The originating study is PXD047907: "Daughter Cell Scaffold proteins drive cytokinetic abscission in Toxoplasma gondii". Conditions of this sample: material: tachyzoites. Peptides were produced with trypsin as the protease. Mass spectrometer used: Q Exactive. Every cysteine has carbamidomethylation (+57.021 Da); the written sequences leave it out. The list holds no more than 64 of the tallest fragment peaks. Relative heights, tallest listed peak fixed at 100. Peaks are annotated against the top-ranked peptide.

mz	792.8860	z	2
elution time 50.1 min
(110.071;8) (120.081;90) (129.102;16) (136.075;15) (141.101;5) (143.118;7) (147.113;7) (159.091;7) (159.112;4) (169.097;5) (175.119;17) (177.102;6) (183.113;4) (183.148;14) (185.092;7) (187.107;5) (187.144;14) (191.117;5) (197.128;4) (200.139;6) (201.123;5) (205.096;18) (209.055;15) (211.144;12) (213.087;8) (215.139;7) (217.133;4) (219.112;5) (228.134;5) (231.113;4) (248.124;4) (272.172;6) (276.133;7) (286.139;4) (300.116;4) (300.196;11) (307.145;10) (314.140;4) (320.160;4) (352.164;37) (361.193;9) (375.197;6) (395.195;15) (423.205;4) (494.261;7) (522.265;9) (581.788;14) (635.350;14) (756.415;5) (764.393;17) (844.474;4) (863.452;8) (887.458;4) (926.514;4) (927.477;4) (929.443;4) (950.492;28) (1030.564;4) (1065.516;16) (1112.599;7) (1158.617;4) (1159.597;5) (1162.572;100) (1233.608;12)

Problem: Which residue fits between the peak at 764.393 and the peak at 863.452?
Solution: A gap of 99.059 fits valine (V), residue mass 99.068.

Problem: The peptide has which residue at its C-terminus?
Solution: Arginine (R).

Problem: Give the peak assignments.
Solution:
mz,ion
120.081,F immonium
141.101,AP-CO internal
159.112,SV-CO internal
169.097,AP internal
175.119,y1
177.102,a2
185.092,PD-CO internal
187.107,SV internal
191.117,FA-CO internal
205.096,b2
213.087,PD internal
219.112,FA internal
276.133,GFA internal
300.116,PDS internal
352.164,b3
375.197,y3
423.205,b4
522.265,y4
581.788,y10²⁺
635.350,y5
764.393,y6
863.452,y7
950.492,y8
1065.516,y9
1162.572,y10
1233.608,y11

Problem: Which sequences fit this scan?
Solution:
* FGFAPDSVELFAER: 99%

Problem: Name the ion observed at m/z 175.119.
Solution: For m/z 175.119, the assignment is y1: the last residue (R), charge 1+.

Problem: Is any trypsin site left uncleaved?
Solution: None were missed.